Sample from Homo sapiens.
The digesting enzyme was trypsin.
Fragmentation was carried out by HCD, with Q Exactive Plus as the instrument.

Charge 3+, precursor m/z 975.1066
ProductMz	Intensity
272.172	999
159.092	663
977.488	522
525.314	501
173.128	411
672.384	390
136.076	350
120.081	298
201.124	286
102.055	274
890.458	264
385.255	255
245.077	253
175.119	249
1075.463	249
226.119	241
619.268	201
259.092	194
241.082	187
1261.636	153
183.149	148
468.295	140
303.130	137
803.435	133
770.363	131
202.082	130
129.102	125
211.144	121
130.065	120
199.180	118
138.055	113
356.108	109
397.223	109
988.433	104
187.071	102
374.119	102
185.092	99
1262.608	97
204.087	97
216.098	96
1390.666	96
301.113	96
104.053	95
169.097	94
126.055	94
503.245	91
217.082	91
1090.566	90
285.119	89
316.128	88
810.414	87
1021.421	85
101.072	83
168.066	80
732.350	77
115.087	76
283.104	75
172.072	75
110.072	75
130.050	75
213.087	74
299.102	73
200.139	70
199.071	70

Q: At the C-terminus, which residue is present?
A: It is arginine (R).

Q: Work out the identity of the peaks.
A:
175.119: y1
272.172: y2
385.255: y3
770.363: y6
988.433: y8
1075.463: y9
201.124: b2
503.245: b5
468.295: y4-H3PO4
525.314: y5-H3PO4
672.384: y6-H3PO4
890.458: y8-H3PO4
977.488: y9-H3PO4
1090.566: y10-H3PO4
1261.636: y12-H3PO4
1390.666: y13-H3PO4
1021.421: b11-H2O
173.128: a2
172.072: GN internal
183.149: PL-CO internal
185.092: SP internal
187.071: EG internal
202.082: SN internal
211.144: PL internal
216.098: NT internal
283.104: EGN-H2O internal
285.119: SNT-H2O internal
301.113: EGN internal
303.130: SNT internal
316.128: WE internal
397.223: PLW internal
102.055: imm. E
104.053: imm. M
120.081: imm. F
159.092: imm. W

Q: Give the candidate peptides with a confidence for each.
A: {"SISNTSSGSMSPLWEGNLSSMFGT(ph)LPR": "almost certain"}

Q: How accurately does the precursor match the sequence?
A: The calculated m/z equals 975.1049; accordingly, the error equals +1.7 ppm.

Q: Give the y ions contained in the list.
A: y1, y2, y3, y6, y8 and y9.